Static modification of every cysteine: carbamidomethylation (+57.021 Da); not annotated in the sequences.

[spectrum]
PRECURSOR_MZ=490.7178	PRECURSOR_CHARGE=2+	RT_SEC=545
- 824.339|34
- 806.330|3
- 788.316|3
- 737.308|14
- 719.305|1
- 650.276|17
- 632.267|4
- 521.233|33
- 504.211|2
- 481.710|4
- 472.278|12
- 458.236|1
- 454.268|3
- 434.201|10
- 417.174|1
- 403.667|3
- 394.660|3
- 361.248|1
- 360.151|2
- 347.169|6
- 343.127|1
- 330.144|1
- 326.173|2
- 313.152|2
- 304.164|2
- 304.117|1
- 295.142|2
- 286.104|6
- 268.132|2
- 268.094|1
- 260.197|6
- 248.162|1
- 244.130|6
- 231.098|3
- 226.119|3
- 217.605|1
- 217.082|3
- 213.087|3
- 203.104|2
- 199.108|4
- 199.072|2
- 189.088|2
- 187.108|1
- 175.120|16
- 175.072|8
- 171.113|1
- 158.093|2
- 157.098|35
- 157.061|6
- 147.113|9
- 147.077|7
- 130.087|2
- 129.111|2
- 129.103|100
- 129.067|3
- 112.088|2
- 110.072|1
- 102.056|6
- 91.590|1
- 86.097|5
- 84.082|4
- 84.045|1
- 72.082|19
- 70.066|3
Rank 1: GVSSESSGDR, probability 99%
Chemical formula: C36H61N13O19
Monoisotopic mass: 979.4207 Da
Intensity explained: 81%
Bonds covered: 7 of 9
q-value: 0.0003
Source protein: Splicing factor 3B subunit 2 (SF3B2, Q13435)
Organism: Homo sapiens
Neutral mass: 979.421 Da
Order not fixed by the main ion series: G1-V2, G8-D9
Ion assignments: 175.120 [y1 +R], 347.169 [y3 +GD], 434.201 [y4 +S], 521.233 [y5 +S], 650.276 [y6 +E], 737.308 [y7 +S], 824.339 [y8 +S], 157.098 [b2 +GV], 244.130 [b3 +S], 158.093 [y1-NH3], 330.144 [y3-NH3], 417.174 [y4-NH3], 504.211 [y5-NH3], 632.267 [y6-H2O], 719.305 [y7-H2O], 360.151 [y7-H2O++], 403.667 [y8-H2O++], 226.119 [b3-H2O], 313.152 [b4-H2O], 129.103 [a2], 481.710 [precursor-H2O++], 147.077 [SS-CO internal], 157.061 [SS-H2O internal], 175.072 [SS internal], 187.108 [VS internal], 189.088 [SE-CO internal], 199.072 [SE-H2O internal], 217.082 [SE internal], 286.104 [SSE-H2O internal], 304.117 [SSE internal], 72.082 [immonium V], 84.045 [immonium E-H2O], 102.056 [immonium E], 112.088 [immonium R-NH3]

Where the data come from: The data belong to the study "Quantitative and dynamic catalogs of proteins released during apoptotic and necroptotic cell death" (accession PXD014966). The sample originates from Homo sapiens. Experimental condition: time: 7 h; method: label-free. Proteins were proteolysed with trypsin. The fragments were produced by HCD.